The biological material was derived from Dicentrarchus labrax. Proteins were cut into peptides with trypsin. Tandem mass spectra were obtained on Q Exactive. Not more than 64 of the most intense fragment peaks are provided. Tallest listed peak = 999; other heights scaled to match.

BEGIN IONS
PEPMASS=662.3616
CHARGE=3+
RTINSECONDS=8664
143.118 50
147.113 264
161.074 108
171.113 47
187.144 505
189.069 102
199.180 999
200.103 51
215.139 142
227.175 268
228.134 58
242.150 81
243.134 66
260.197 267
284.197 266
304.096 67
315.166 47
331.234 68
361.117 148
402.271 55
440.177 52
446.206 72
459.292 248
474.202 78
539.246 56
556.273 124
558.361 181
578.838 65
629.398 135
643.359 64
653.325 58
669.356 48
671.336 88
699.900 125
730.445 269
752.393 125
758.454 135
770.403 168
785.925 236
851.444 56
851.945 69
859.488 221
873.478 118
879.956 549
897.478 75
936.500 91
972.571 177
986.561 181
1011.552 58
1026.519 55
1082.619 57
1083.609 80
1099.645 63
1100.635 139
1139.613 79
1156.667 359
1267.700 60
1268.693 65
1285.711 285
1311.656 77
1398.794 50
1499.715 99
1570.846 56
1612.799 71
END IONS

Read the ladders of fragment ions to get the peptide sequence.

Precursor neutral mass is 1984.063 Da (m/z 662.3616, charge state 3+).

Starting from water plus a proton (19.018), the y series reads from the C-terminus:
y1 147.113: +128.095 = K
y2 260.197: +113.084 = L/I
y 758.454: +498.257 = an unassigned stretch
y 873.478: +115.024 = D
y 986.561: +113.083 = L/I
y 1099.645: +113.084 = L/I
y 1156.667: +57.022 = G
y 1285.711: +129.044 = E
y 1398.794: +113.083 = L/I
y 1570.846: +172.052 = a gap that may be D + G (this step gives no order)
Difference between MH+ and the last y ion: 414.22 = an unassigned stretch

From the N-terminus, the b series, with one proton (1.007) as its origin:
b2 227.175: +226.168 = possibly L/I + L/I
b3 284.197: +57.022 = G

b 284.197 plus y 1570.846 differs from the neutral mass plus two protons by 131.03 = M

The steps fix <gap 226.168>GM<gap 172.052>LEGLLD<gap 498.257>LK, where a mass stands for residues that they leave open. Read L as L or I.

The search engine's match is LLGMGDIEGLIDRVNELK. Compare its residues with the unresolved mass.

226.168 Da is LL, whose residues add up to 226.168.
172.052 Da is GD, whose residues add up to 172.048.
498.257 Da is RVNE, whose residues add up to 498.255.
Calculated mass 1984.066 Da; observed 1984.063 Da.

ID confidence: near certain, 99%
Fragment matches:
* 147.11 = y1
* 260.20 = y2
* 758.45 = y6
* 873.48 = y7
* 986.56 = y8
* 1099.65 = y9
* 1156.67 = y10
* 578.84 = y10 2+
* 1285.71 = y11
* 643.36 = y11 2+
* 1398.79 = y12
* 699.90 = y12 2+
* 1570.85 = y14
* 785.93 = y14 2+
* 851.44 = y15 2+
* 879.96 = y16 2+
* 936.50 = y17 2+
* 227.18 = b2
* 284.20 = b3
* 1082.62 = y9-NH3
* 1267.70 = y11-H2O
* 1268.69 = y11-NH3
* 199.18 = a2
* 143.12 = LG-CO internal
* 161.07 = GM-CO internal
* 171.11 = LG internal
* 189.07 = GM internal
* 215.14 = IE-CO internal
* 243.13 = IE internal
* 304.10 = MGD internal
* 361.12 = GMGD internal
* 851.95 = y15 2+ isotope